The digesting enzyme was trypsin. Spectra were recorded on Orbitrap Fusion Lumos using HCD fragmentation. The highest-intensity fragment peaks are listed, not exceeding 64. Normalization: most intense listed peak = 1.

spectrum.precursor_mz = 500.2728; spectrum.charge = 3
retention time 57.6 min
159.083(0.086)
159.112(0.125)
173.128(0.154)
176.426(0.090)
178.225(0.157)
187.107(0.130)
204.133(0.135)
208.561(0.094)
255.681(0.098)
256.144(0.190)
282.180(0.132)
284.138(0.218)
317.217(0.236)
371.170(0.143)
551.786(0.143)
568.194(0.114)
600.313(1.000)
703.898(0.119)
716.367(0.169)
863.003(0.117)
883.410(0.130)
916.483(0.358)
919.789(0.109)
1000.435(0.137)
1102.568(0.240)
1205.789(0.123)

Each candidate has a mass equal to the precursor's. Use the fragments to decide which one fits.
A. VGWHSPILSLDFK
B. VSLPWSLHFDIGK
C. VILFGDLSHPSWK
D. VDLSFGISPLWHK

Candidate B, VSLPWSLHFDIGK. The matched b and y ions number 1 for A, 9 for B, 0 for C and 1 for D.

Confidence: confident
Identified fragments: 600.31 = y10++ | 916.48 = y8 | 1102.57 = y9 | 317.22 = y3 | 284.14 = int PW | 256.14 = int PW-CO | 716.37 = y6 | 551.79 = y9++ | 371.17 = int PWS | 204.13 = y2 | 282.18 = b3-H2O | 187.11 = b2 | 159.11 = y3++